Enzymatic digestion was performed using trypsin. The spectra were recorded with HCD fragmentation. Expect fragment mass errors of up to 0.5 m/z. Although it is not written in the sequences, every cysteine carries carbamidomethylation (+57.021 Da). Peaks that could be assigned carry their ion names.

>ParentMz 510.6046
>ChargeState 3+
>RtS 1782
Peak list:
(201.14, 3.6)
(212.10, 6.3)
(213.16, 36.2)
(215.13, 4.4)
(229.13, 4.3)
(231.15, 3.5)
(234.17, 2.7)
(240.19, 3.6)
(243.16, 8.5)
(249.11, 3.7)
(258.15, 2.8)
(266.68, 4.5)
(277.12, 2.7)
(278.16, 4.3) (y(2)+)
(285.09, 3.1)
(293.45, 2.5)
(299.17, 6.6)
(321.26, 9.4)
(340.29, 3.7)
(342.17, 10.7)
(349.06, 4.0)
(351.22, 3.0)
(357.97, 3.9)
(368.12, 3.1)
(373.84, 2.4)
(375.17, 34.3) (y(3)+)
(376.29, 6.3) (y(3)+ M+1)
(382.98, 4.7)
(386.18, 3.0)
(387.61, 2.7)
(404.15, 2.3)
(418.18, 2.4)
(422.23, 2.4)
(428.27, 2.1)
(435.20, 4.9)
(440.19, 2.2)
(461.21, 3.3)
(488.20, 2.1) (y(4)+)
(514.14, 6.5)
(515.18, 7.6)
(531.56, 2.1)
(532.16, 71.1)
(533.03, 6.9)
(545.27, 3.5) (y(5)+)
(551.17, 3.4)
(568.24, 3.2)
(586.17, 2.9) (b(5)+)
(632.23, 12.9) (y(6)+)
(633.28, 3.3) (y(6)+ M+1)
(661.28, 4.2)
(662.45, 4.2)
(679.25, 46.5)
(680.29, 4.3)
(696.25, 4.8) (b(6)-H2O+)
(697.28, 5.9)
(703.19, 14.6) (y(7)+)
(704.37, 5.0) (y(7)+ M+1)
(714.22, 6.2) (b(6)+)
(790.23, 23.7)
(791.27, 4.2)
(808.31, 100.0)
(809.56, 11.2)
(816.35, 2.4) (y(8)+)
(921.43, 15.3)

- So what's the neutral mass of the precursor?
  1528.792 Da [(m/z − 1.00728) × 3].

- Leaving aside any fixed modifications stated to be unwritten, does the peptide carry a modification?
  Nope.

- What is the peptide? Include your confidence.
  QKAEEQIASGIPMK
Confidence: 99%